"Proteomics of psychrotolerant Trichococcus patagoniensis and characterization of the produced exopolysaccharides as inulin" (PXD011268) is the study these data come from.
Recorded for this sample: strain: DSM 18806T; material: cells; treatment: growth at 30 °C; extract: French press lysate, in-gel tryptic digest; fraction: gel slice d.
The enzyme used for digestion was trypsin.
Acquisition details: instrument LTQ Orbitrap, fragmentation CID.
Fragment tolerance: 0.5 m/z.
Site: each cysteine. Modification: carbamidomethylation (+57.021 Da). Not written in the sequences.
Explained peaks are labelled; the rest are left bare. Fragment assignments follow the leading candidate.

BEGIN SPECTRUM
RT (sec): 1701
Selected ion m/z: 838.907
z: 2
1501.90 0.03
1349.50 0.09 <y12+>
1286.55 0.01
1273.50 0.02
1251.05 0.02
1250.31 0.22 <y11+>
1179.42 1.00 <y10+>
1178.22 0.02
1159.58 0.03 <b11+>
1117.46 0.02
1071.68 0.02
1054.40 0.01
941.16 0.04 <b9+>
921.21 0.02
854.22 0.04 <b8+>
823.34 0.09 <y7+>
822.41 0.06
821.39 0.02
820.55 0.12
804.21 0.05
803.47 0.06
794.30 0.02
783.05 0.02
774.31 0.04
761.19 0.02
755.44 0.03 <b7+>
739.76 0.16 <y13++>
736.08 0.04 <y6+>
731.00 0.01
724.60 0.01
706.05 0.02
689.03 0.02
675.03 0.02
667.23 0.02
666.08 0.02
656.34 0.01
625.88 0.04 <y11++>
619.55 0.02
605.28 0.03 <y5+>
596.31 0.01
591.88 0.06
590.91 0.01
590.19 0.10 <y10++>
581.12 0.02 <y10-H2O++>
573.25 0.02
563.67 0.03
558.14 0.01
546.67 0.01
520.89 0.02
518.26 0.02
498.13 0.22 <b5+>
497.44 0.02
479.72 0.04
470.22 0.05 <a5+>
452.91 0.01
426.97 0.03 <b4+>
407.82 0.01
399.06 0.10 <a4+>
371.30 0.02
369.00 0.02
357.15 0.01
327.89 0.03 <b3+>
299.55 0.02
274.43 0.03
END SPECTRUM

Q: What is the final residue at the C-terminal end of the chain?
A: R, arginine.

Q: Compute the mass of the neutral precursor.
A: Taking the proton mass 1.00728 off the m/z and then multiplying by 2 gives 1675.799 Da.

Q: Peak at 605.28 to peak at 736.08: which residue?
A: Observed difference: 130.80. Matching residue: methionine (M). Residue mass: 131.04.

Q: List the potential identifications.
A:
1. VVEVAPCVSMSDEVR | almost certain